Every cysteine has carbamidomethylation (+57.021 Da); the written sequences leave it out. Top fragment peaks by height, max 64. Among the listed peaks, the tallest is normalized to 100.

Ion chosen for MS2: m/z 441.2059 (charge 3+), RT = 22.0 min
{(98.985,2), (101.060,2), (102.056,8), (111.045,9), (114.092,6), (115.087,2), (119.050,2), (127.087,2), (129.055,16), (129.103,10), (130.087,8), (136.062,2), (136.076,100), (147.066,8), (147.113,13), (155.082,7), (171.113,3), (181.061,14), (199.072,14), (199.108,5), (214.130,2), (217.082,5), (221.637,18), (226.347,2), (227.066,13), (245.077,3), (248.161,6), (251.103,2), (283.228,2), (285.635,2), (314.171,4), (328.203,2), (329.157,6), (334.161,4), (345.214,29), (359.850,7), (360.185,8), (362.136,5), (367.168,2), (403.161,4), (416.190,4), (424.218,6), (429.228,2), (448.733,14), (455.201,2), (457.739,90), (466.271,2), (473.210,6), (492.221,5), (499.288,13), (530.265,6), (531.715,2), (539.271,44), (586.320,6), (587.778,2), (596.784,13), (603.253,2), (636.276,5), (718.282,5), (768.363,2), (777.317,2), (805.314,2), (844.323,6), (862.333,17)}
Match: EDYGRDSGPPTK [99%]
Modifications: none; Calculated mass: 1320.5946 Da; Bonds covered: 10 of 11; Source protein: Nuclear ubiquitous casein and cyclin-dependent kinase substrate 1 (NUCKS1, Q9H1E3); Measured neutral mass: 1320.596 Da; Order taken from the database: R5-D6
Assignments: 102.056 [a1], 127.087 [int. GP-CO], 129.103 [y1-H2O], 130.087 [y1-NH3], 136.076 [immonium Y], 147.113 [y1], 155.082 [int. GP], 171.113 [int. PT-CO], 199.108 [int. PT], 214.130 [int. GR], 217.082 [a2], 221.637 [y4++], 227.066 [b2-H2O], 245.077 [b2], 248.161 [y2], 329.157 [int. GRD], 345.214 [y3], 359.850 [y10+++], 360.185 [y10+++ 13C], 403.161 [b7-H2O++], 416.190 [int. GRDS], 429.228 [y8++], 448.733 [y9-H2O++], 457.739 [y9++], 492.221 [int. DYGR], 499.288 [y5], 530.265 [y10-H2O++], 539.271 [y10++], 586.320 [y6], 587.778 [y11-H2O++], 596.784 [y11++], 603.253 [b5-H2O], 718.282 [b6-H2O], 805.314 [b7-H2O], 862.333 [b8-H2O]

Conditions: This one is from Homo sapiens. Sample details: strain: U2OS; material: cells; time: 2 h; extract: TiO2 phosphopeptide enrichment; method: SILAC; Q Exactive; fraction: TiO2 round 1, SCX fraction 02. The data were collected using HCD fragmentation.